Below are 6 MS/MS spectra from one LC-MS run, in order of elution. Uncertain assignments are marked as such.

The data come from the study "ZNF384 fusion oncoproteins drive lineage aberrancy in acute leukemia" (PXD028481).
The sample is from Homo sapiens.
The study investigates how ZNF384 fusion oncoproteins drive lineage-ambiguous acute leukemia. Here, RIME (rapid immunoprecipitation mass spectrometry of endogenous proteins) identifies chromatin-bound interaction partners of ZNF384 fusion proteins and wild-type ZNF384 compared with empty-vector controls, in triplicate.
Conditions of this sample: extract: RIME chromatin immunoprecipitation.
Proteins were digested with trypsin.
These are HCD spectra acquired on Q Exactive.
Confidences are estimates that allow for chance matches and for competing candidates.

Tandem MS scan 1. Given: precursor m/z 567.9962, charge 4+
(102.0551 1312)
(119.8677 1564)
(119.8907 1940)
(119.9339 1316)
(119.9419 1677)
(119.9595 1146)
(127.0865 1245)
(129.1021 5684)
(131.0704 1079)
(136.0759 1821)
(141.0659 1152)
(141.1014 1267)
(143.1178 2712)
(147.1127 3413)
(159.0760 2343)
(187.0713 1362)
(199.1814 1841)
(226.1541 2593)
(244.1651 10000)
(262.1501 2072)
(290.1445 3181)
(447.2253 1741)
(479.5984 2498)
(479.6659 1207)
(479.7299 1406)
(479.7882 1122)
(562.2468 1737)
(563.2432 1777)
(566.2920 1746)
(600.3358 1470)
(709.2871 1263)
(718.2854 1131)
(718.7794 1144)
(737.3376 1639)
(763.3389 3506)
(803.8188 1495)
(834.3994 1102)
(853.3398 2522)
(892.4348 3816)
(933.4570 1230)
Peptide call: APKPDGPGGGPGGSHM(ox)GGNYGDDR
Confidence: 20%
Other candidates: APKPDGPGGGP(ox)GGSHMGGNYGDDR - 15%
Ion assignments, assuming the first: 136.0759 (Y immonium), 141.1014 (a2+), 290.1445 (y2+), 566.2920 (b6+), 709.2871 (y14-H2O++), 718.2854 (y14++), 737.3376 (b17++), 803.8188 (y17++), 834.3994 (b10+), 853.3398 (y8+)

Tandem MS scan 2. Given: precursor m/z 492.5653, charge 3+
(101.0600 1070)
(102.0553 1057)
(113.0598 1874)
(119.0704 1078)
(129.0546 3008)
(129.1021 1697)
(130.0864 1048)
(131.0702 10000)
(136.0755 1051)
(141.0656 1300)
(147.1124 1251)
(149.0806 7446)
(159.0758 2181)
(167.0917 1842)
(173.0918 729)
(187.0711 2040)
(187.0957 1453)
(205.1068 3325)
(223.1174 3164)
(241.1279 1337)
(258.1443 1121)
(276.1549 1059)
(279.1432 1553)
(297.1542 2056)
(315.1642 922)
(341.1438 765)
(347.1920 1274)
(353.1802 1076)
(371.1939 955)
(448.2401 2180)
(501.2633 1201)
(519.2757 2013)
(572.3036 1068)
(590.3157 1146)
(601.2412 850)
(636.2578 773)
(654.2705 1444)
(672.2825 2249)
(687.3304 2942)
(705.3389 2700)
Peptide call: GETTTE(-h2o)AVDAATAEK
Confidence: 25%
Other candidates: GET(-h2o)TTEAVDAATAEK - 20%; GETT(-h2o)TEAVDAATAEK - 20%; GETTT(-h2o)EAVDAATAEK - 20%
Ion assignments, assuming the first: 102.0553 (E immonium), 129.1021 (y1-H2O+), 130.0864 (y1-NH3+), 147.1124 (y1+), 159.0758 (a2+), 187.0711 (b2+), 258.1443 (y2-H2O+), 276.1549 (y2+), 315.1642 (int AATA), 347.1920 (y3+), 448.2401 (y4+), 501.2633 (y5-H2O+), 519.2757 (y5+), 572.3036 (y6-H2O+), 590.3157 (y6+), 601.2412 (b6+), 654.2705 (b7-H2O+), 672.2825 (b7+), 687.3304 (y7-H2O+), 705.3389 (y7+)

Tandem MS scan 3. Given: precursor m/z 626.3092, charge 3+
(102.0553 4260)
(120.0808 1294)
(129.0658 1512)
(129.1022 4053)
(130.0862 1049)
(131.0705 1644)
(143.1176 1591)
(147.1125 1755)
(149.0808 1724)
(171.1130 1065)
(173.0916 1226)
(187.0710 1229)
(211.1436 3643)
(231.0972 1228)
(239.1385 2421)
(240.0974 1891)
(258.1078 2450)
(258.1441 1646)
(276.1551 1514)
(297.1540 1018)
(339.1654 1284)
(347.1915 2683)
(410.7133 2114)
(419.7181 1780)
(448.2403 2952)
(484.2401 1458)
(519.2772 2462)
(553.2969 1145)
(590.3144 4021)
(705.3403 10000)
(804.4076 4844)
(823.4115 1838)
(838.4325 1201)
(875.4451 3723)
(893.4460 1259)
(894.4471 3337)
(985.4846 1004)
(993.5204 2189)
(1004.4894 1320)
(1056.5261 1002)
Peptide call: DVDEYIDPVIDNVLEK at M+1
Confidence: 30%
Other candidates: EQAEQTLKQAASTDSLR(cit) - 5%
Ion assignments, assuming the first: 102.0553 (E immonium), 129.1022 (y1-H2O+), 130.0862 (y1-NH3+), 147.1125 (y1+), 258.1441 (y2-H2O+), 276.1551 (y2+)

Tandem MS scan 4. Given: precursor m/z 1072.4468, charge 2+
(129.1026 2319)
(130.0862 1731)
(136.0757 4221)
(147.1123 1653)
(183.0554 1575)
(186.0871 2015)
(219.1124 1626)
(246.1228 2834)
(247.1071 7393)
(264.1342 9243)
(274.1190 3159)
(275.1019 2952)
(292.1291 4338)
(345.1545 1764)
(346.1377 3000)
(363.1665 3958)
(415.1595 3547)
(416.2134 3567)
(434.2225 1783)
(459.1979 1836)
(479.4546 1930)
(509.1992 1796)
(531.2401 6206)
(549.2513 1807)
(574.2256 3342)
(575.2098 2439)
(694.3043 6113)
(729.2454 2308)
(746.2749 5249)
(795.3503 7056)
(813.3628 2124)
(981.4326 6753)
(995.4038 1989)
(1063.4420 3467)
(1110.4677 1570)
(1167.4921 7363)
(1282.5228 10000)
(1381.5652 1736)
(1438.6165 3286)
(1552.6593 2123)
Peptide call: no confident match

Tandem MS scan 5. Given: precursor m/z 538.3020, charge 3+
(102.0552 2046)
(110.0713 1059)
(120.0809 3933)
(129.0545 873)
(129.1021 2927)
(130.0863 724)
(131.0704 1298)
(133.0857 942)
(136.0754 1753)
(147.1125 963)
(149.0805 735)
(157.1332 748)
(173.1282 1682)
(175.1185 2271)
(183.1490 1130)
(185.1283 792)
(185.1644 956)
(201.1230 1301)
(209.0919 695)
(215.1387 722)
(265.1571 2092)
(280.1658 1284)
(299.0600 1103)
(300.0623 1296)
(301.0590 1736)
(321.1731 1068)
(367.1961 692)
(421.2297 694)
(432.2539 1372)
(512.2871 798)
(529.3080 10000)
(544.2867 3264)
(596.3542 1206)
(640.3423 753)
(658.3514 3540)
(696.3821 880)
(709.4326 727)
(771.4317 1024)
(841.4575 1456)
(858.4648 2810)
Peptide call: TGSPLSLNLAEPVWK at M+1
Confidence: 60%
Other candidates: TGSPLSLN(deam)LAEPVWK - 10%
Ion assignments, assuming the first: 102.0552 (E immonium), 129.1021 (y1-H2O+), 130.0863 (y1-NH3+), 147.1125 (y1+), 265.1571 (y4++), 432.2539 (y3+), 512.2871 (y4-NH3+), 529.3080 (y4+), 640.3423 (y5-H2O+), 658.3514 (y5+)

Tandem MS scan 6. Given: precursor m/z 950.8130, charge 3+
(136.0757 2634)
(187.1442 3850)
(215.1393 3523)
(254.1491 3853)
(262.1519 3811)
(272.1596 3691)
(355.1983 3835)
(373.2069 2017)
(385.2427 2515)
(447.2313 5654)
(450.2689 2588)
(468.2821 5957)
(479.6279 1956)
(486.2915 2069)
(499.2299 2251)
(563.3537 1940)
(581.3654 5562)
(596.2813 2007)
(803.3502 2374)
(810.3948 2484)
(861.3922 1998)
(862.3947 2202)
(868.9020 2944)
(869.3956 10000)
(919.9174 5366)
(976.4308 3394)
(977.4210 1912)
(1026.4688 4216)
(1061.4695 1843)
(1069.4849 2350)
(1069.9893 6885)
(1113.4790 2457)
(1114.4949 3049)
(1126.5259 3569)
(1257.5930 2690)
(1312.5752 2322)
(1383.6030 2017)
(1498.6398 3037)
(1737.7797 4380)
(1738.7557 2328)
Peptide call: unidentified